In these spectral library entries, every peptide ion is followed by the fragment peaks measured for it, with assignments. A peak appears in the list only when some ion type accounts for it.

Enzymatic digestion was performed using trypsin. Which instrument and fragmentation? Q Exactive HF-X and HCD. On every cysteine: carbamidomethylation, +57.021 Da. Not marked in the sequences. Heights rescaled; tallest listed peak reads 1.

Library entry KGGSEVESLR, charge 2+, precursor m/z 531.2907
169.100 [0.12](b2-NH3)  175.121 [0.18](y1)  186.126 [0.08](b2)  316.153 [0.09](int. SEV)  375.242 [0.11](y3)  504.286 [0.12](y4)  522.286 [0.20](precursor-H2O^2+)  522.778 [0.52](precursor-NH3^2+)
603.356 [0.15](y5)  732.399 [0.09](y6)  819.436 [0.07](y7)  876.453 [0.27](y8)  933.477 [1.00](y9)
Confidence: 99%

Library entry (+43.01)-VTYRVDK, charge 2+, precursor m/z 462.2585
115.088 [0.65](a1)  129.104 [1.00](y1-H2O)  130.088 [0.33](y1-NH3)  136.078 [0.45](immonium Y)  143.084 [0.27](b1)  147.115 [0.66](y1)  226.122 [0.12](b2-H2O)  244.134 [0.15](b2)
262.143 [0.66](y2)  453.746 [0.19](precursor-NH3^2+)  680.382 [0.29](y5)  781.431 [0.64](y6)
Confidence: 90%

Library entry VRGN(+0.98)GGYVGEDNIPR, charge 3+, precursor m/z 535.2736
136.078 [0.36](immonium Y)  175.122 [0.15](y1)  187.074 [0.10](int. GE)  255.148 [0.09](y2-NH3)  272.176 [0.43](y2)  385.262 [0.07](y3)  428.233 [0.22](b4)  499.306 [0.25](y4)
542.275 [0.26](b6)  614.334 [0.31](y5)  677.345 [0.29](a7)  705.341 [1.00](b7)  743.380 [0.16](y6)  776.416 [0.11](a8)  783.377 [0.07](y7-NH3)  800.400 [0.90](y7)
804.410 [0.15](b8)  899.472 [0.08](y8)
Confidence: 95%

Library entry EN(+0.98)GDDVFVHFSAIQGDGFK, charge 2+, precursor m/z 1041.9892
120.083 [0.07](immonium F)  129.104 [0.10](y1-H2O)  130.088 [0.07](y1-NH3)  147.115 [0.16](y1)  294.185 [0.07](y2)  351.207 [0.55](y3)  399.120 [0.09](b4-H2O)  466.235 [0.08](y4)
514.148 [0.34](b5-H2O)  523.258 [0.32](y5)  532.160 [0.10](b5)  603.235 [0.10](a6)  603.807 [0.10](y11^2+)  613.218 [0.25](b6-H2O)  631.232 [0.13](b6)  634.296 [0.10](y6-NH3)
651.318 [0.22](y6)  726.876 [0.08](y13^2+)  760.287 [0.14](b7-H2O)  764.402 [0.13](y7)  776.412 [0.15](y14^2+)  778.300 [0.11](b7)  833.925 [0.15](y15^2+)  835.441 [0.12](y8)
877.369 [0.09](b8)  919.951 [0.35](y17^2+)  922.474 [0.39](y9)  977.467 [0.11](y18^2+)  996.417 [0.08](b9-H2O)  1014.430 [0.19](b9)  1032.983 [1.00](precursor-H2O^2+)  1069.544 [0.46](y10)
1161.502 [0.11](b10)  1206.605 [0.80](y11)  1305.675 [0.27](y12)  1432.660 [0.08](b13)  1452.745 [0.26](y13)
Confidence: 99%